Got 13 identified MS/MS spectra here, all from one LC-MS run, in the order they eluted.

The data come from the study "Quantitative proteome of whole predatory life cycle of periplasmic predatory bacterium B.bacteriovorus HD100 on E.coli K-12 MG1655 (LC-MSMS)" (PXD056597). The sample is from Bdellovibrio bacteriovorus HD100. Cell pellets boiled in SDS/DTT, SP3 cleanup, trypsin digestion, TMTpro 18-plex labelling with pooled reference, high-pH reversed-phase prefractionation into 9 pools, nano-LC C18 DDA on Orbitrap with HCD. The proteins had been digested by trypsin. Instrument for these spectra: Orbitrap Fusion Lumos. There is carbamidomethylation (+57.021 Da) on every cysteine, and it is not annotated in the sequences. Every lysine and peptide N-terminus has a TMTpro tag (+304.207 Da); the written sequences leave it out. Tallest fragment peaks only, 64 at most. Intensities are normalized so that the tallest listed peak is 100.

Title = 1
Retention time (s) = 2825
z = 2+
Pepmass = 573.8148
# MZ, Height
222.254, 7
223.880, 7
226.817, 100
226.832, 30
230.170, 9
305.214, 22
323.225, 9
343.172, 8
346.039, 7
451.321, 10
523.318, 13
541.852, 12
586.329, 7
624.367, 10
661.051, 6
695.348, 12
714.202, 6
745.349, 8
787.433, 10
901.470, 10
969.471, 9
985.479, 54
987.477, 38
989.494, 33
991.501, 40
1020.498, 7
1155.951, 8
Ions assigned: y6 at 695.348, b2 +FA at 523.318, b3 +T at 624.367, b4 +Y at 787.433, b5 +N at 901.470, y3-17 at 343.172, whole tag at 305.214
Match: FATYNAR
Match confidence: 0.90
Formula: C46[13C]7H80N12[15N]2O14
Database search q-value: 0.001
Stretches of unproven order: A6-R7

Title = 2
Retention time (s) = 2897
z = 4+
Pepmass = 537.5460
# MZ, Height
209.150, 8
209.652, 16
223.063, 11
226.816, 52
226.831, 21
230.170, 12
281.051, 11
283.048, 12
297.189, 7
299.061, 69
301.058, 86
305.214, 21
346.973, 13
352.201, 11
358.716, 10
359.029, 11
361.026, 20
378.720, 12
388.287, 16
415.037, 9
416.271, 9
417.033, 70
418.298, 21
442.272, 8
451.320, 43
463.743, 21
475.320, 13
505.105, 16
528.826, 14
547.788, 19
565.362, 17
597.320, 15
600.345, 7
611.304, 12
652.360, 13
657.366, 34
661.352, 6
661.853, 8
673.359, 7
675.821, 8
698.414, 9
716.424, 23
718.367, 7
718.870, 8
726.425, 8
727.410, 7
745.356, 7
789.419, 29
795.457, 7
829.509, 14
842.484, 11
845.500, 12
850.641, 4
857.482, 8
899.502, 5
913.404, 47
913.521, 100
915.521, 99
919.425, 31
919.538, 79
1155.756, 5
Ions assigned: y1 +K at 451.320, y2 +N at 565.362, b3 +EFA at 652.360, b4 +H at 789.419, b5^2 +H at 463.743, b7^2 +PA at 547.788, b8^2 +V at 597.320, b9^2 +Q at 661.352, b10^2 +N at 718.367, whole tag at 305.214, b9^2 isotope at 661.853, b10^2 isotope at 718.870
Match: EFAHHPAVQNFNK
Match confidence: 0.90
Formula: C86[13C]14H149N23[15N]4O25
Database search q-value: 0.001
Stretches of unproven order: E1-A3, P6-A7

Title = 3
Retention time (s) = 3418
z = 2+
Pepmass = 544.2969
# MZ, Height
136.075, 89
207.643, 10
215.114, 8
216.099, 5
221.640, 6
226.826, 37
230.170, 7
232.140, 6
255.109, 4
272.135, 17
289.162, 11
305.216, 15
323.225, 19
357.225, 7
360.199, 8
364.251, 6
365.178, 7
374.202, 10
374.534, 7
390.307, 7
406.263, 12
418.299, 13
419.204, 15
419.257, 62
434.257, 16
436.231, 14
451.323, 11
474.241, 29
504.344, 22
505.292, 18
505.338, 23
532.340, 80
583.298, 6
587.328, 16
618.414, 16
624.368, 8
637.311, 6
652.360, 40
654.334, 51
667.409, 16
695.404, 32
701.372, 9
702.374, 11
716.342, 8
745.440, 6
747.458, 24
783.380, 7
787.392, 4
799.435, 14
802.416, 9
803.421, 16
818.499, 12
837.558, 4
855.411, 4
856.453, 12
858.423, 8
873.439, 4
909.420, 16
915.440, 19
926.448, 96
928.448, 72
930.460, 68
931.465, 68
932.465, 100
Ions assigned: y2 +GR at 232.140, y3 +G at 289.162, y4 +F at 436.231, y5 +F at 583.298, y6 +A at 654.334, b1 +E at 434.257, b2 +A at 505.292, b3 +F at 652.360, b4 +F at 799.435, b5 +G at 856.453, y2-17 at 215.114, y3-17 at 272.135, y4-17 at 419.204, y6-17 at 637.311, a1 at 406.263, a3 at 624.368, whole tag at 305.216
Match: EAFFGGR
Match confidence: 0.99
Formula: C44[13C]7H75N11[15N]2O13
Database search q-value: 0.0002
Stretches of unproven order: G6-R7
Probably co-isolated: NLYMTNINANR (3+, m/z 543.29): y3 at 360.199, y4 at 474.241, b2 at 532.340, y5 at 587.328, b3 at 695.404, y6 at 701.372, y7 at 802.416

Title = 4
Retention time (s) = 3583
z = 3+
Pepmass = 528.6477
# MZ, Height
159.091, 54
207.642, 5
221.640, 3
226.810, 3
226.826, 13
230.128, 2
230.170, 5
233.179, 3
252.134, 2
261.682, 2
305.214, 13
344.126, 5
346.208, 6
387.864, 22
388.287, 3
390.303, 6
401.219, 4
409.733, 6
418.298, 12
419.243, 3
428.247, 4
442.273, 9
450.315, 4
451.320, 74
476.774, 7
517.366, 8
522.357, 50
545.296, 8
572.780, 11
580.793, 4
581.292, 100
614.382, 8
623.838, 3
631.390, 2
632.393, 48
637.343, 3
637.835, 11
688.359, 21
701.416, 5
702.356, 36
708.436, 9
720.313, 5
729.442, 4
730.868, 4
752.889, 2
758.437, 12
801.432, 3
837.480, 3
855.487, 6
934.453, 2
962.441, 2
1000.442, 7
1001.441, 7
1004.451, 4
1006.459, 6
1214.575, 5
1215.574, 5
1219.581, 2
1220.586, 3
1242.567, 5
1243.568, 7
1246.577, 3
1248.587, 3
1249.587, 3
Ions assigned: y1 +K at 451.320, y2 +Y at 614.382, y3 +S at 701.416, y4 +G at 758.437, y5 +P at 855.487, y5^2 at 428.247, y6^2 +P at 476.774, b1 +I at 418.298, b2 +V at 517.366, b3 +D at 632.393, b4 +P at 729.442, y5-18 at 837.480, y5-18^2 at 419.243, a1 at 390.303, PPG internal at 252.134, whole tag at 305.214
Match: IVDPPGSYK
Match confidence: 0.99
Formula: C61[13C]14H120N12[15N]4O20
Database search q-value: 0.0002
Stretches of unproven order: none

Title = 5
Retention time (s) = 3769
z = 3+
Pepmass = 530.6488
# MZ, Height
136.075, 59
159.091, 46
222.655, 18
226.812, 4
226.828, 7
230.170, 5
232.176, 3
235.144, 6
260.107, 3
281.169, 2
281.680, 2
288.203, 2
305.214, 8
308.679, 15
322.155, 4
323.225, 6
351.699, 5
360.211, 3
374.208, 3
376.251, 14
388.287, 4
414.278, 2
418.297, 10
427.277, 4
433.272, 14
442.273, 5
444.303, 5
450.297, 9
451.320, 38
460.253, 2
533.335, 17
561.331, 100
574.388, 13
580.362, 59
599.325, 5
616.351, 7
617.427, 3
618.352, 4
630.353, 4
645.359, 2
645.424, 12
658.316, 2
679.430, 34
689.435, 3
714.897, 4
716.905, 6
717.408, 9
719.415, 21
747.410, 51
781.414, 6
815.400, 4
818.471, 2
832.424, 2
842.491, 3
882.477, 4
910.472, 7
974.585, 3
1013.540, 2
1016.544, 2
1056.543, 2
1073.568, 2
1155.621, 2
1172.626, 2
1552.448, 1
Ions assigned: y3 +IRR at 444.303, y3^2 at 222.655, y5 +GD at 616.351, y5^2 at 308.679, y7 +TD at 832.424, y9 +AL at 1016.544, y10 +G at 1073.568, y11 +V at 1172.626, b1 +L at 418.297, b3 +VG at 574.388, b4 +A at 645.424, b7 +LTD at 974.585, y3-17 at 427.277, y5-17 at 599.325, y7-17 at 815.400, y10-17 at 1056.543, a4 at 617.427, whole tag at 305.214
Match: LVGALTDGDIRR
Match confidence: 0.98
Formula: C62[13C]7H121N19[15N]2O21
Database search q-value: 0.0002
Stretches of unproven order: T6-D7, G8-D9, I10-R12
Probably co-isolated: AGQWYVEK (3+, m/z 530.30): b2 at 433.272, y1 at 451.320, b3 at 561.331, y2 at 580.362, y3 at 679.430, b4 at 747.410, y4 at 842.491, b5 at 910.472

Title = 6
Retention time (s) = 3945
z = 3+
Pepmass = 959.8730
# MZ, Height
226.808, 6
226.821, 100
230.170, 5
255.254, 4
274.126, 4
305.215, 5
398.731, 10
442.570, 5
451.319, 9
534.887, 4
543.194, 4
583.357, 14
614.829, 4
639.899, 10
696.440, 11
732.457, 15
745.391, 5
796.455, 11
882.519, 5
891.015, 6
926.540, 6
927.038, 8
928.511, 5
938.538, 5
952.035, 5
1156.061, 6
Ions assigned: y1 +K at 451.319, y4 +PM(+15.99)T at 796.455, y4^2 at 398.731, b5^2 at 583.357, b6^2 +I at 639.899, b7^2 +L at 696.440, b11^2 at 891.015, b12^2 +A at 926.540, y4-64 at 732.457, precursor-64^3 at 938.538, whole tag at 305.215, b12^2 isotope at 927.038
Match: EGKLEILSTSNAETPM(+15.99)TK
Match confidence: 0.90
Formula: C106[13C]21H216N24[15N]6O41S
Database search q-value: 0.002
Stretches of unproven order: E1-E5, S8-N11, E13-T14, P15-T17

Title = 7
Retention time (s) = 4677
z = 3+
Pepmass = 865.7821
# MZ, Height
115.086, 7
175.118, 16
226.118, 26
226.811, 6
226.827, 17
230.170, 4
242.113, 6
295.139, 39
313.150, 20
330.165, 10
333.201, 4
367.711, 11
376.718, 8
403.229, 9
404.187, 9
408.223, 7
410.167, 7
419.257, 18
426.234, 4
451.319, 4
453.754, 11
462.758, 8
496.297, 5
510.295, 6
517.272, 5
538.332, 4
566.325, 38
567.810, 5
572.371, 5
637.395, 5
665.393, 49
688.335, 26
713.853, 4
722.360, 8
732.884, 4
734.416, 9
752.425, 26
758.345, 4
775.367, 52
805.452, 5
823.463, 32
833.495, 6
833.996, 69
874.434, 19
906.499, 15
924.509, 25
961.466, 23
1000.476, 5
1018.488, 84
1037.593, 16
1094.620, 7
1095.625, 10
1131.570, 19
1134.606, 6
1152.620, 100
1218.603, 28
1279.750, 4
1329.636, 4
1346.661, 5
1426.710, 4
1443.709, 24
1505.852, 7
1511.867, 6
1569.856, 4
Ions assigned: y1 +R at 175.118, y3 +ND at 404.187, y4 +I at 517.272, y6 +GN at 688.335, y7 +S at 775.367, y8 +V at 874.434, y9 +S at 961.466, y10 +G at 1018.488, y11 +L at 1131.570, y12 +S at 1218.603, y13 +Q at 1346.661, y14 +P at 1443.709, y14^2 at 722.360, b1 +N at 419.257, b2 +F at 566.325, b3 +V at 665.393, b4 +S at 752.425, b5 +A at 823.463, b6 +T at 924.509, b7 +L at 1037.593, b8 +D at 1152.620, y7-17 at 758.345, y10-18 at 1000.476, y13-17 at 1329.636, y14-17^2 at 713.853, b4-18 at 734.416, b5-18 at 805.452, b6-18 at 906.499, b8-18 at 1134.606, a2 at 538.332, a3 at 637.395, PQ internal at 226.118, PQS-18 internal at 295.139, PQS internal at 313.150, TLD internal at 330.165, PQSL internal at 426.234
Match: NFVSATLDPQSLGSVSGNINDR
Match confidence: 0.99
Formula: C104[13C]7H180N30[15N]2O39
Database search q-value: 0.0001
Stretches of unproven order: G17-N18, N20-D21

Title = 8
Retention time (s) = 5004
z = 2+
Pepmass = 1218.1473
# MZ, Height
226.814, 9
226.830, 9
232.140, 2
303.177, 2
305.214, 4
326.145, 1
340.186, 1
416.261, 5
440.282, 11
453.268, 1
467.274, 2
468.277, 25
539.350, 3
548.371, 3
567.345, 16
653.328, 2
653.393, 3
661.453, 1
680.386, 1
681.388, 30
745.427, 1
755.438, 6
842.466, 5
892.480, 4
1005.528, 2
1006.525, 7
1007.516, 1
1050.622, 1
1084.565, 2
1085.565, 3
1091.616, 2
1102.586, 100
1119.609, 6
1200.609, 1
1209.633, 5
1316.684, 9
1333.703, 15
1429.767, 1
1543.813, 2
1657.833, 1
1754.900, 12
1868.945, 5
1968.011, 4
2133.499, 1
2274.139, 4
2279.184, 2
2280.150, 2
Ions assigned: y2 +GR at 232.140, y3 +A at 303.177, y4 +L at 416.261, y7 +PLE at 755.438, y8 +S at 842.466, y9 +Y at 1005.528, y10 +P at 1102.586, y12 +VD at 1316.684, y13 +I at 1429.767, y14 +N at 1543.813, y15 +N at 1657.833, y16 +P at 1754.900, y17 +N at 1868.945, y18 +V at 1968.011, b1 +Y at 468.277, b2 +V at 567.345, b3 +N at 681.388, b5 +PN at 892.480, b6 +N at 1006.525, b7 +I at 1119.609, b9 +VD at 1333.703, y10-18 at 1084.565, y10-17 at 1085.565, a1 at 440.282, a2 at 539.350, a3 at 653.393, a7 at 1091.616, precursor-17^2 at 1209.633, NPN internal at 326.145, PLE internal at 340.186, PLEL internal at 453.268, PNNIVD internal at 653.328, whole tag at 305.214
Match: YVNPNNIVDPYSPLELAGR
Match confidence: 0.99
Formula: C104[13C]7H172N26[15N]2O33
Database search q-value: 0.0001
Stretches of unproven order: V8-D9, P13-E15, G18-R19

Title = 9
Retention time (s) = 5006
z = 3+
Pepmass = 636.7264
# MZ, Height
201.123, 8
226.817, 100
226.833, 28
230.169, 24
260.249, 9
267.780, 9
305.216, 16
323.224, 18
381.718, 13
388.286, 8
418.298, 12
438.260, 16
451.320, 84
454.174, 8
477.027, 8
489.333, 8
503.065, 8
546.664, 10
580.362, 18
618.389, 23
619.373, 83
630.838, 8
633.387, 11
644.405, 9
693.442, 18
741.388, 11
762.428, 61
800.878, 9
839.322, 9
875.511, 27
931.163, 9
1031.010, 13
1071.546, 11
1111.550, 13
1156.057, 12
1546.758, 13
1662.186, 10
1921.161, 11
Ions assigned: y1 +K at 451.320, y2 +E at 580.362, y3 +L at 693.442, b1 +L at 418.298, b3 +SQ at 633.387, b4 +E at 762.428, b5 +I at 875.511, whole tag at 305.216
Match: LSQEIVIQLEK
Match confidence: 0.99
Formula: C74[13C]14H152N16[15N]4O25
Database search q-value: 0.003
Stretches of unproven order: S2-Q3, V6-Q8

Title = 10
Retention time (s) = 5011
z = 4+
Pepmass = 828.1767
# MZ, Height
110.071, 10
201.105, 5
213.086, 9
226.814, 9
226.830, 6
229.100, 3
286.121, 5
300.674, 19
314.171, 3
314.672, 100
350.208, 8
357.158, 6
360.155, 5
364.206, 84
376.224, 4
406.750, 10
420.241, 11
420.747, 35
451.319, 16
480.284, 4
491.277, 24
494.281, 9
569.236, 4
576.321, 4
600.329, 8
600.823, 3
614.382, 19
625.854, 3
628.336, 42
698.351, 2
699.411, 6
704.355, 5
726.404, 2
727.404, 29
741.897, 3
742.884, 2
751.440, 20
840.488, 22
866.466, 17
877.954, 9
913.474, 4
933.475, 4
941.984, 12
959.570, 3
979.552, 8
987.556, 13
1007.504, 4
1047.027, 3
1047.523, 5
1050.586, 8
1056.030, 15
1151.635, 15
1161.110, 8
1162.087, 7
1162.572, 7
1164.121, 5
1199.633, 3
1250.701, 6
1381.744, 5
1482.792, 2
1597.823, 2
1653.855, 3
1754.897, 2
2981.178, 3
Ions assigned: y1 +K at 451.319, y2 +Y at 614.382, y3 +H at 751.440, y3^2 at 376.224, y4 +D at 866.466, y5 +I at 979.552, y6 +A at 1050.586, y7 +T at 1151.635, y7^2 at 576.321, y8 +V at 1250.701, y8^2 at 625.854, y9 +M at 1381.744, y10 +T at 1482.792, y10^2 at 741.897, y12 +GN at 1653.855, y13 +T at 1754.897, y13^2 at 877.954, y14^2 +A at 913.474, y15^2 +G at 941.984, y16^2 +M at 1007.504, y17^2 +P at 1056.030, y17^3 at 704.355, b1 +D at 420.241, b2 +A at 491.277, b3 +H at 628.336, b3^2 at 314.672, b4 +V at 727.404, b4^2 at 364.206, b5 +I at 840.488, b5^2 at 420.747, b6 +F at 987.556, b6^2 at 494.281, b8 +PD at 1199.633, b11^2 +PMG at 742.884, y15-17^2 at 933.475, y17-18^2 at 1047.027, y17-17^2 at 1047.523, a4 at 699.411, PM-28 internal at 201.105, PD internal at 213.086, PM internal at 229.100, PMG internal at 286.121, PMGA internal at 357.158, FPD internal at 360.155, PDPMGA internal at 569.236, imm H at 110.071
Match: DAHVIFPDPMGATGNTMVTAIDHYK
Match confidence: 0.99
Formula: C135[13C]14H231N33[15N]4O43S2
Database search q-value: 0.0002
Stretches of unproven order: P7-D8, G14-N15

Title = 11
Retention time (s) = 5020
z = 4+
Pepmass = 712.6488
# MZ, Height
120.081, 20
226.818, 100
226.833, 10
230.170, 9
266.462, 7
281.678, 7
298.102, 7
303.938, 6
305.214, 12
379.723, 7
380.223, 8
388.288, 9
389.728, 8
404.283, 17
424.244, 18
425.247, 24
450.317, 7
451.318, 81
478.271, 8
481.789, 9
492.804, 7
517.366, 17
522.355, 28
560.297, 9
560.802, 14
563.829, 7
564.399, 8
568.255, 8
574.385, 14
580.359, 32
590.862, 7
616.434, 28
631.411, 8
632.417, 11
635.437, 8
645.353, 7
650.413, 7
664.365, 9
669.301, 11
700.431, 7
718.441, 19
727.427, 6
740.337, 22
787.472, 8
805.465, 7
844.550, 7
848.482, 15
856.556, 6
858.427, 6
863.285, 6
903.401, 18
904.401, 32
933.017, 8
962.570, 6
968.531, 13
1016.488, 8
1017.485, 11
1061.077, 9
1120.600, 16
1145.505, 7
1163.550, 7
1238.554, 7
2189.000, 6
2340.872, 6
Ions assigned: y1 +K at 451.318, y2 +E at 580.359, y3 +F at 727.427, b1 +V at 404.283, b2 +L at 517.366, b3 +V at 616.434, b5 +LD at 844.550, b15^2 at 933.017, b16^2 +A at 968.531, b18^2 +AN at 1061.077, y2-18^2 at 281.678, y13-17^2 at 858.427, imm F at 120.081, whole tag at 305.214
Match: VLVLDTGIDEAHPSLAANFEK
Match confidence: 0.90
Formula: C116[13C]14H209N27[15N]4O39
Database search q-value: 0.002
Stretches of unproven order: L4-D5, T6-L15, A17-N18

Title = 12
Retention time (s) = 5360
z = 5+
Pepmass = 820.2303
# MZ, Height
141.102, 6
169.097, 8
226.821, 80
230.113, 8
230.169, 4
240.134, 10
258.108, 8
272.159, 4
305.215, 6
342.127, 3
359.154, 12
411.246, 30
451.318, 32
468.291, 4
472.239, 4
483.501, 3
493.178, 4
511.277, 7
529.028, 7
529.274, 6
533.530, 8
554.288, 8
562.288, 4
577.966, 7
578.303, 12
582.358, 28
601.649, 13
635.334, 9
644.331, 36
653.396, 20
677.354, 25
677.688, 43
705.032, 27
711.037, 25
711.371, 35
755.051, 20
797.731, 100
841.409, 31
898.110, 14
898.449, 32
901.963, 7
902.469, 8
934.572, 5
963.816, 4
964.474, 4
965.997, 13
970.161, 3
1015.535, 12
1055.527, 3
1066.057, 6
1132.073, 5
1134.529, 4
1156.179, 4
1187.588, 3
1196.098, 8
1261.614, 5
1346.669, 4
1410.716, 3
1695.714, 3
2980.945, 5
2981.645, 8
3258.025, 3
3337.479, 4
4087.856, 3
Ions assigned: y1 +K at 451.318, y2 +M at 582.358, y3 +A at 653.396, y5^2 +PA at 411.246, y6 +I at 934.572, b10^3 at 511.277, b11^3 +E at 554.288, b12^3 +A at 577.966, b13^2 +A at 901.963, b13^3 at 601.649, b14^2 +Q at 965.997, b14^3 at 644.331, b15^2 +V at 1015.535, b15^3 at 677.354, b16^2 +T at 1066.057, b16^3 at 711.037, b18^2 +ME at 1196.098, b18^3 at 797.731, b19^2 +M at 1261.614, b19^3 at 841.409, b21^2 +IG at 1346.669, b21^3 at 898.110, b18-17^2 at 1187.588, PA-28 internal at 141.102, PA internal at 169.097, TQ internal at 230.113, PAA internal at 240.134, QE internal at 258.108, GLT internal at 272.159, TQE internal at 359.154, LTQE internal at 472.239, TMEM internal at 493.178, whole tag at 305.215, b12^3 isotope at 578.303, b15^3 isotope at 677.688, b16^3 isotope at 711.371, b21^3 isotope at 898.449, b13^2 isotope at 902.469
Match: AGGDHGNKGEEAAQVTMEMIGLTQEIPAAMK
Match confidence: 0.99
Formula: C156[13C]21H293N41[15N]6O56S3
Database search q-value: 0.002
Stretches of unproven order: A1-E10, M17-E18, I20-G21, L22-E25, P27-A28

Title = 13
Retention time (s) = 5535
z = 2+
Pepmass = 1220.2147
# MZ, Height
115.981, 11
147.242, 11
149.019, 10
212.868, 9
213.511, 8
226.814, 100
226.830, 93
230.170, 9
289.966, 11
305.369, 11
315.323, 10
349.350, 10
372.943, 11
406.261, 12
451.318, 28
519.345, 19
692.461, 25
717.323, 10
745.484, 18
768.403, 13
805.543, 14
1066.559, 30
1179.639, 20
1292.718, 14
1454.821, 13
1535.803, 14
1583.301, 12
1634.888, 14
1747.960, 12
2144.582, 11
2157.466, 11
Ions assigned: y1 +K at 451.318, y3 +QL at 692.461, y4 +I at 805.543, b1 +T at 406.261, b2 +I at 519.345, b7 at 1066.559, b8 +L at 1179.639, b9 +L at 1292.718, b11 +NE at 1535.803, b12 +V at 1634.888, b13 +I at 1747.960
Match: TITTTDELLNEVIQLK
Match confidence: 0.99
Formula: C96[13C]14H189N21[15N]4O35
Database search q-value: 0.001
Stretches of unproven order: T3-E7, N10-E11, Q14-L15